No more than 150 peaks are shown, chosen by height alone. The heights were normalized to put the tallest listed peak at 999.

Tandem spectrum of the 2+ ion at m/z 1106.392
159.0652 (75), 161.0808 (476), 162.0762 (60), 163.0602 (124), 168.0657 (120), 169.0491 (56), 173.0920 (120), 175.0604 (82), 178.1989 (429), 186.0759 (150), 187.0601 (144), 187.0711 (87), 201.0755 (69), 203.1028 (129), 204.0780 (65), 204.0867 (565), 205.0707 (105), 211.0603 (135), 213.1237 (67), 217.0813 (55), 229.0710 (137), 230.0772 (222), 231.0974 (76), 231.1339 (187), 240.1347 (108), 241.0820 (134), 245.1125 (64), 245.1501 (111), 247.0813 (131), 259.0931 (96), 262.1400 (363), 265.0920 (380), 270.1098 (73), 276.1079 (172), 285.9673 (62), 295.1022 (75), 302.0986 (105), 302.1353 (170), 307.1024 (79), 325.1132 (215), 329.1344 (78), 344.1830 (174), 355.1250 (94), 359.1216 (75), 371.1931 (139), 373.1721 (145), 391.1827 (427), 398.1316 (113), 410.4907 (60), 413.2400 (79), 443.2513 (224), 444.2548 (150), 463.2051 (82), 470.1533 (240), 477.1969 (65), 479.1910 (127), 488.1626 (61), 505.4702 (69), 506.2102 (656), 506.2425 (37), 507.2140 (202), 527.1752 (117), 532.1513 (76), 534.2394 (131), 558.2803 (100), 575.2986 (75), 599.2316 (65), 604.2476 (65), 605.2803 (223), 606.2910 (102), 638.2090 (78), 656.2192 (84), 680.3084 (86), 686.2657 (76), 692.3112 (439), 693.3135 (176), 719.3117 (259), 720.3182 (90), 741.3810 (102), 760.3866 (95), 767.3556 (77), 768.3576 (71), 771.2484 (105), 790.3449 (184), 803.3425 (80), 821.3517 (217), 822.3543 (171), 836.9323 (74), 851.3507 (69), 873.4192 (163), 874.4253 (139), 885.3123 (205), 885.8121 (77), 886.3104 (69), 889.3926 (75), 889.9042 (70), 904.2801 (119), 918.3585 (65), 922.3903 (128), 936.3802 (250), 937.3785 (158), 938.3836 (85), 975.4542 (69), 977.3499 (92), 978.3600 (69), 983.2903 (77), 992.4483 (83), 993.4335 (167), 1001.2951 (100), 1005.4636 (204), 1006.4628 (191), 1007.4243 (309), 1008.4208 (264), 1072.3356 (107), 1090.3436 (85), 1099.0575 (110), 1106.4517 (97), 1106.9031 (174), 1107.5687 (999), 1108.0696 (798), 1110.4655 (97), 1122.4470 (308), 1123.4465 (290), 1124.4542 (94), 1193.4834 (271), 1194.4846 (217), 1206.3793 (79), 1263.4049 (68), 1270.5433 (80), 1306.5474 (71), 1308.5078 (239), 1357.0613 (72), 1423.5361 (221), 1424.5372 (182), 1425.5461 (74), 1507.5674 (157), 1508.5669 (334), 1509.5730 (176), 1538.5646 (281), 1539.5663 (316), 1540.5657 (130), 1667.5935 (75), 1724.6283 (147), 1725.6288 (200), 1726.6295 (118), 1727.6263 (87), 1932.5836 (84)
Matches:
* EEGGDGEDDDADADESVDEKD (99%)
Bonds covered: 16 of 20
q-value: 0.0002
Protein: Protein disulfide-isomerase (LOC112275022, A0A2K1IN50)
Fragment annotation: 506.2102 is y4 | 692.3112 is y6 | 391.1827 is y3 | 262.1400 is y2 | 1539.5663 is y14 iso1 | 1007.4243 is y9 | 1122.4470 is y10 | 1123.4465 is y10 iso1 | 1538.5646 is y14 | 1193.4834 is y11 | 1008.4208 is y9 iso1 | 936.3802 is y8 | 470.1533 is b5-H2O | 1308.5078 is y12 | 605.2803 is y5 | 230.0772 is GGD internal | 1423.5361 is y13 | 1194.4846 is y11 iso1 | 821.3517 is y7 | 507.2140 is y4 iso1 | 1725.6288 is y16 iso1 | 1424.5372 is y13 iso1 | 693.3135 is y6 iso1 | 822.3543 is y7 iso1 | 302.1353 is SVD internal | 937.3785 is y8 iso1 | 1724.6283 is y16 | 373.1721 is y3-H2O | 241.0820 is b2-H2O | 1540.5657 is y14 iso2 | 904.2801 is b9 | 1726.6295 is y16 iso2 | 527.1752 is b6-H2O | 1072.3356 is b11-H2O | 302.0986 is DGE internal | 771.2484 is b8-H2O | 1001.2951 is b10-H2O | 259.0931 is b2 | 355.1250 is b4-H2O | 1124.4542 is y10 iso2 | 977.3499 is y19++ | 1727.6263 is y16 iso3 | 938.3836 is y8 iso2 | 1090.3436 is b11 | 656.2192 is b7-H2O | 803.3425 is y7-H2O | 231.0974 is a2 | 1667.5935 is y15 | 359.1216 is EGGD internal | 1425.5461 is y13 iso2 | 245.1125 is y2-NH3 | 488.1626 is b5

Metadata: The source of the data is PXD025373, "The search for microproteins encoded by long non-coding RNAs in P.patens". Organism: Physcomitrium patens. Endogenous peptide extraction as described previously; LC-MS/MS on a Q Exactive HF. Sample details: material: gametophore; extract: endogenous peptides. Digestion protocol: none (no protease). The spectra come from Q Exactive HF, and fragmentation was by HCD.